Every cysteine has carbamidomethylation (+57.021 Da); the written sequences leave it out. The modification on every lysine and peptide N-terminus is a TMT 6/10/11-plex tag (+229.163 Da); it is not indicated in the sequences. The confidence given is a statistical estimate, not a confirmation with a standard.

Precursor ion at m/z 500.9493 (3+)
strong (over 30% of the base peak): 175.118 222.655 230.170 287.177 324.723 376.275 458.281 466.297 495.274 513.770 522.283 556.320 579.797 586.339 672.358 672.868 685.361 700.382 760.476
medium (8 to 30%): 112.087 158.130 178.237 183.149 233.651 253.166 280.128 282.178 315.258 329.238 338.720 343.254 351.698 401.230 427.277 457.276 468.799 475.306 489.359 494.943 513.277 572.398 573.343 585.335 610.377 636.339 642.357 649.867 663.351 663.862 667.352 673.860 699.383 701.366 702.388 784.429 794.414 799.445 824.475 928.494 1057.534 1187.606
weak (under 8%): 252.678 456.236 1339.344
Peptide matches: {"IDQNVEELRR": 0.99}
PTMs: only the fixed ones
Precursor error: +0.1 ppm
Share of listed intensity explained: 55%
From protein: Apolipoprotein A-IV (APOA4, M3W955)
Protein's organism: Felis catus
Stretches of unproven order: L8-R9
Peaks accounted for:
175.118	y1
222.655	y3++
573.343	y4
287.177	y4++
702.388	y5
351.698	y5++
401.230	y6++
522.283	y8++
579.797	y9++
343.254	b1
458.281	b2
586.339	b3
700.382	b4
799.445	b5
928.494	b6
1057.534	b7
663.862	b9++
427.277	y3-NH3
556.320	y4-NH3
685.361	y5-NH3
784.429	y6-NH3
513.277	y8-H2O++
513.770	y8-NH3++
315.258	a1
494.943	precursor-H2O+++
495.274	precursor-NH3+++
112.087	R-NH3 immonium
230.170	cleaved tag

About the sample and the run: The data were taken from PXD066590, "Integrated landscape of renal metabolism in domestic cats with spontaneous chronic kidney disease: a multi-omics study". The specimen is from Felis catus. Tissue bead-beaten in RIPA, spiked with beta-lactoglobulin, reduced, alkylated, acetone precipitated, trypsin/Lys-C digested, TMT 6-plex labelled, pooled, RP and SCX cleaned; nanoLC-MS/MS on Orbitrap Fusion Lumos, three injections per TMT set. Sample details: material: kidney medulla. Protein cleavage by trypsin. The instrument used was Orbitrap Fusion Lumos.